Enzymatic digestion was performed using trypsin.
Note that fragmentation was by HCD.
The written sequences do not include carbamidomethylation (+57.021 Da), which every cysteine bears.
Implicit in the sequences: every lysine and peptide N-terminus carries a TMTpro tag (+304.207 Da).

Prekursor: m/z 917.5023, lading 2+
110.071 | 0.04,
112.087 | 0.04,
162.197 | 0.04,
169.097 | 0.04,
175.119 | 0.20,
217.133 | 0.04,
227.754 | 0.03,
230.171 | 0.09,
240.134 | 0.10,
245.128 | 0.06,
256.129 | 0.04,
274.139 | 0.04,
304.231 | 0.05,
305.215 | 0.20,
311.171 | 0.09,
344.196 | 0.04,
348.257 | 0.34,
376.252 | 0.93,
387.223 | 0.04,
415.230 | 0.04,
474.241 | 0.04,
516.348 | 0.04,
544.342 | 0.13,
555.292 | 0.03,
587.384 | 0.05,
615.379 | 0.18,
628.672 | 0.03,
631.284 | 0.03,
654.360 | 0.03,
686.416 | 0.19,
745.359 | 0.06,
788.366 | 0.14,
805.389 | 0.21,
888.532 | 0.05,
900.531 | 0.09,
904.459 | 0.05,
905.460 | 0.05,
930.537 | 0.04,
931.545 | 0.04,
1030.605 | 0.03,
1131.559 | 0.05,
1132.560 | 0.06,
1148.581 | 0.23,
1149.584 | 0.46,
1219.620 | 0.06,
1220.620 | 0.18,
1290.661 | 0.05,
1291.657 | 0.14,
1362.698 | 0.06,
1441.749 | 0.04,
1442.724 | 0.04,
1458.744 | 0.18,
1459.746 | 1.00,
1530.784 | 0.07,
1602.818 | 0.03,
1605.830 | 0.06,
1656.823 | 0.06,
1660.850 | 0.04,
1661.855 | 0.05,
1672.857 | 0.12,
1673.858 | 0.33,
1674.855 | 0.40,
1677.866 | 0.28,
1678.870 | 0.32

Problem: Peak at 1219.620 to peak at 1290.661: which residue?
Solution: It works out to 71.041, which fits alanine (A) (residue mass 71.037).

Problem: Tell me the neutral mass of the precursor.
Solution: From (m/z − 1.00728) × 2 we get 1832.990 Da.

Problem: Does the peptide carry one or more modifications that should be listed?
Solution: Modifications to report: none.

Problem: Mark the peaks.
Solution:
ion	m/z
y1	175.12
y5	474.24
y8	805.39
y9	904.46
y11	1148.58
y12	1219.62
y13	1290.66
y15	1458.74
b1	376.25
b3	544.34
b4	615.38
b5	686.42
b7	930.54
y8-NH3	788.37
y11-NH3	1131.56
a1	348.26
a3	516.35
a4	587.38
internal-PAA	240.13
internal-PAAA	311.17
internal-PFV	344.20
internal-PAAAPF	555.29
immonium R-NH3	112.09
whole tag	305.22
y11-NH3 M+1	1132.56

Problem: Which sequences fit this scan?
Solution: {"APAAAPFVPFSGGGQR": "99%"}

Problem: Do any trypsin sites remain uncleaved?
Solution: None.

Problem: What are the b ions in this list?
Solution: b1, b3, b4, b5 and b7.

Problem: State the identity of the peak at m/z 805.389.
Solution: Assignment for m/z 805.389: y8, i.e. the last 8 residues (PFSGGGQR), charge 1+.